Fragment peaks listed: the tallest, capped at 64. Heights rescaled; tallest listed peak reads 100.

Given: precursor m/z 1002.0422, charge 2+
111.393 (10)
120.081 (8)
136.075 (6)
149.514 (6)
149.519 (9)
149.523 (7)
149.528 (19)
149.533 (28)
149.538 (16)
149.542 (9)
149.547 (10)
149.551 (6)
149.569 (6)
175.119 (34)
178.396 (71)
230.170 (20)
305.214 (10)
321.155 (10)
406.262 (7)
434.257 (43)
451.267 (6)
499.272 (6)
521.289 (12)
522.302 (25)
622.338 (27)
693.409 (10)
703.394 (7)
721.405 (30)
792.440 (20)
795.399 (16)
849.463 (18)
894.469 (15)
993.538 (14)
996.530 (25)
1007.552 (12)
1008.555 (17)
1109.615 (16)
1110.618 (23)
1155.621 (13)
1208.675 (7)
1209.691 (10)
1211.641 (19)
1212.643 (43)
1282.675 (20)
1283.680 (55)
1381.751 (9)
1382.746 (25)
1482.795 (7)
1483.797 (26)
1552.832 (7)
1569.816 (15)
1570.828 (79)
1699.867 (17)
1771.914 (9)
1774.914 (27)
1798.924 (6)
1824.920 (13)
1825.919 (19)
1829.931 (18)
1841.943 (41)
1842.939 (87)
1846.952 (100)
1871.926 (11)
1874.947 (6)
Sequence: (tmtpro)-ESTVAGFLVGSEALYR, 0.99
Mods: a TMTpro tag on the N-terminus; Formula: C84[13C]7H144N20[15N]2O28; Calculated mass: 2002.0696 Da; Precursor mass error: +0.1 ppm; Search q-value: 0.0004; Neutral mass: 2002.070 Da
Peak labels:
mz,ion
120.081,imm. F
136.075,imm. Y
175.119,y1
305.214,intact tag
321.155,y2-NH3
406.262,a1
434.257,b1
451.267,y3
521.289,b2
522.302,y4
622.338,b3
693.409,a4
703.394,b4-H2O
721.405,b4
792.440,b5
795.399,y7
849.463,b6
894.469,y8
993.538,prec-NH3²⁺
996.530,b7
1007.552,y9
1109.615,b8
1208.675,b9
1211.641,y11
1282.675,y12
1381.751,y13
1482.795,y14
1552.832,b13
1569.816,y15

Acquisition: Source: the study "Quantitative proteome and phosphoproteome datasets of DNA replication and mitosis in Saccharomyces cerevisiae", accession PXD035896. Taxon: Saccharomyces cerevisiae. Conditions of this sample: strain: W303; material: cells; genotype: wild type; medium: YEPD (yeast extract, peptone, glucose); method: TMT isobaric labelling. enzyme=trypsin. For these spectra the fragmentation method was HCD.